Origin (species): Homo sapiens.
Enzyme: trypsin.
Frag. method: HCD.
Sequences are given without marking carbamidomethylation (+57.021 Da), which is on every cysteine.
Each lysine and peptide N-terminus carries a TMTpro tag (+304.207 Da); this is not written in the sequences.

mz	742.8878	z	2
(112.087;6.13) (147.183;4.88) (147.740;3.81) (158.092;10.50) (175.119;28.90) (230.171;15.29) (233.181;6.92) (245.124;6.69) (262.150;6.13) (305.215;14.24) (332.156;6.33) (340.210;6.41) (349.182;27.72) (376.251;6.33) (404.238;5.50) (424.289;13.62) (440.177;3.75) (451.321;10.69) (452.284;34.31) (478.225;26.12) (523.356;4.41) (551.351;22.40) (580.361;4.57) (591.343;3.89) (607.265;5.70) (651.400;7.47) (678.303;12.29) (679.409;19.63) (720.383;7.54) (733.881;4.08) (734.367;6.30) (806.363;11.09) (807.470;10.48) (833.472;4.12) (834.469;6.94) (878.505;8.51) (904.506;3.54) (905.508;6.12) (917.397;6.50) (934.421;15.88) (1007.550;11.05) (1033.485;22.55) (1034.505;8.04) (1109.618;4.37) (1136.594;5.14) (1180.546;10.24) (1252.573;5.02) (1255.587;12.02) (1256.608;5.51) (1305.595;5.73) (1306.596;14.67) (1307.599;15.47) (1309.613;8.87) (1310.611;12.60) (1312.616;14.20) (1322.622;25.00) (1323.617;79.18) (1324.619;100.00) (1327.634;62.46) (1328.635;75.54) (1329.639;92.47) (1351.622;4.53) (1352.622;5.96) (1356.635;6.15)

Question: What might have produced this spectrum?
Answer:
- FVQQAEESSR: 0.99

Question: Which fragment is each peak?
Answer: 175.12 y1, 262.15 y2, 349.18 y3, 478.23 y4, 607.27 y5, 678.30 y6, 806.36 y7, 934.42 y8, 1033.49 y9, 452.28 b1, 551.35 b2, 679.41 b3, 807.47 b4, 878.51 b5, 1007.55 b6, 1136.59 b7, 158.09 y1-NH3, 245.12 y2-NH3, 332.16 y3-NH3, 917.40 y8-NH3, 424.29 a1, 523.36 a2, 733.88 precursor-H2O²⁺, 734.37 precursor-NH3²⁺, 112.09 imm. R-NH3, 305.22 intact tag

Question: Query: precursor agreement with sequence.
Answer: Using the theoretical m/z of 742.8869, one obtains an error of +1.3 ppm.

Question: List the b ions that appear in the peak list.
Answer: b1, b2, b3, b4, b5, b6 and b7.

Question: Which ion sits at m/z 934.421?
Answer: mz=934.421; ion=y8; description=the last 8 residues (QQAEESSR), charge 1+

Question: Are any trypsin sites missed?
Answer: None.